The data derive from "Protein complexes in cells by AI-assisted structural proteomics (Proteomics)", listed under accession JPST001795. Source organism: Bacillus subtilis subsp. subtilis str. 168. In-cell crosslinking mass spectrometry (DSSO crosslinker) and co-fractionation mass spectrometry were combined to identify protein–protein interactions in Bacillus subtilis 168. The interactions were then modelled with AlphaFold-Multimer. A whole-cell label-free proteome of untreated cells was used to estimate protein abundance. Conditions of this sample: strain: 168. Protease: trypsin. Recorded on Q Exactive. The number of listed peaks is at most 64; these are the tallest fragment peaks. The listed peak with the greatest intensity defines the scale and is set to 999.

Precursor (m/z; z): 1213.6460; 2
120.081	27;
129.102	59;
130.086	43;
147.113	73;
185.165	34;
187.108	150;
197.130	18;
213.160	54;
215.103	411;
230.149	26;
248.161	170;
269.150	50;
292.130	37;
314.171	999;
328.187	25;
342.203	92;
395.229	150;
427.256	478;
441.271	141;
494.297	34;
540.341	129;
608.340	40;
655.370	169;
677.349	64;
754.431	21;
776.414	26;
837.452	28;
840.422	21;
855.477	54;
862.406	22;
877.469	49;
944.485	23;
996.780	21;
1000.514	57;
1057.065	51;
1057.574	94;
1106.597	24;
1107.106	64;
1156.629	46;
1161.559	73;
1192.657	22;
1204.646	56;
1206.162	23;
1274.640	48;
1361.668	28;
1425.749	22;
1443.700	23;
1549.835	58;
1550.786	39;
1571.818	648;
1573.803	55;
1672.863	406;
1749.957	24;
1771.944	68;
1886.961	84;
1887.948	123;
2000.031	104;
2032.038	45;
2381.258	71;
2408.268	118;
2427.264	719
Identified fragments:
  147.113 y1 +K
  248.161 y2 +T
  395.229 y3 +F
  494.297 y4 +V
  608.340 y6 +GG
  840.422 y8 +TM
  1161.559 y11 +GIE[Cation:Na]
  1274.640 y12 +L
  1361.668 y13 +S
  1571.818 y15 +PL
  1672.863 y16 +T
  1771.944 y17 +V
  1886.961 y18 +D
  2000.031 y19 +L
  1000.514 y19^2
  1057.065 y20^2 +L
  1106.597 y21^2 +V
  215.103 b2 +DV
  314.171 b3 +V
  427.256 b4 +L
  540.341 b5 +L
  655.370 b6 +D
  754.431 b7 +V
  855.477 b8 +T
  2032.038 b20
  129.102 y1-H2O
  130.086 y1-NH3
  230.149 y2-H2O
  877.469 y17-H2O^2
  187.108 a2
  1204.646 parent-H2O^2
  185.165 internal VL-CO
  213.160 internal VL
  328.187 internal LDV
  342.203 internal LLD
  441.271 internal VLLD
  120.081 immonium F
  1057.574 y20^2 13C
Match: DVVLLDVTPLSLGIETMGGVFTK plus a sodium ion in place of a proton (+21.982 Da), site not determined
Match probability: 90%
Next best: none found
Protein: Chaperone protein DnaK (dnaK, P17820); Location: 358-380; Organism: Bacillus subtilis; Neutral mass: 2425.277 Da